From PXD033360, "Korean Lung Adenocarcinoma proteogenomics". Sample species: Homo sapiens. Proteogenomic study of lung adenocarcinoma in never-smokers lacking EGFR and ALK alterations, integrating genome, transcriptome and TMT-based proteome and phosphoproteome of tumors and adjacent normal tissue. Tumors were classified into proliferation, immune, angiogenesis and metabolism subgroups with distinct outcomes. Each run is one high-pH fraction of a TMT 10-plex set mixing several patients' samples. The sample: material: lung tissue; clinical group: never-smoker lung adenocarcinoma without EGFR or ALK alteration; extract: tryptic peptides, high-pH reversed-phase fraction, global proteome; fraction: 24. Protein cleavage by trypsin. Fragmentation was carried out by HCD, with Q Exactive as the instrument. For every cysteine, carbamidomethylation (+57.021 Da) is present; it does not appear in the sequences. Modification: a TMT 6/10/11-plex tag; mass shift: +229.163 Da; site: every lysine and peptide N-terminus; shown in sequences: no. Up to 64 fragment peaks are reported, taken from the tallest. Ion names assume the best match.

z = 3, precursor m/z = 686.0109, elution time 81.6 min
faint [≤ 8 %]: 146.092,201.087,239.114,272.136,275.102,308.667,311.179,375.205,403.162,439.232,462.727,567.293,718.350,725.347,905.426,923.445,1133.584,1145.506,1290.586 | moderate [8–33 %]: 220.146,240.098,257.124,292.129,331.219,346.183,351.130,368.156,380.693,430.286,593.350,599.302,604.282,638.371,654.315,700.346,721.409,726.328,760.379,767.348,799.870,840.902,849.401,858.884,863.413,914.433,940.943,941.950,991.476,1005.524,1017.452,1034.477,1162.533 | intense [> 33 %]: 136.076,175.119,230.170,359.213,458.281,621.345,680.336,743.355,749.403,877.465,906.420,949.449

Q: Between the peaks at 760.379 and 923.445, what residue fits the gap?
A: The spacing of 163.066 matches tyrosine (Y), whose residue mass is 163.063.

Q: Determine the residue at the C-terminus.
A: It is arginine (R).

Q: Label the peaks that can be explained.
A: 136.08 [Y immonium], 175.12 [y(1)+], 230.17 [cleaved tag], 257.12 [internal-QQ], 272.14 [y(2)-NH3+], 292.13 [internal-YQ], 308.67 [y(6)++], 331.22 [a(1)+], 346.18 [y(3)+], 359.21 [b(1)+], 380.69 [y(8)++], 430.29 [a(2)+], 458.28 [b(2)+], 593.35 [a(3)+], 599.30 [y(6)-NH3+], 621.35 [b(3)+], 654.32 [y(12)++], 680.34 [precursor-NH3+++], 718.35 [y(13)++], 721.41 [a(4)+], 743.36 [y(8)-NH3+], 749.40 [b(4)+], 760.38 [y(8)+], 799.87 [y(14)++], 840.90 [y(15)-NH3++], 849.40 [y(15)++], 877.47 [b(5)+], 905.43 [y(9)-H2O+], 906.42 [y(9)-NH3+], 923.45 [y(9)+], 1005.52 [b(6)+], 1034.48 [y(10)-NH3+], 1133.58 [b(7)+], 1162.53 [y(11)-NH3+], 1290.59 [y(12)-NH3+]

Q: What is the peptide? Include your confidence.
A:
1) EVYQQQQYGSGGRGNR 99%

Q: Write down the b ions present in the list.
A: b1, b2, b3, b4, b5, b6 and b7.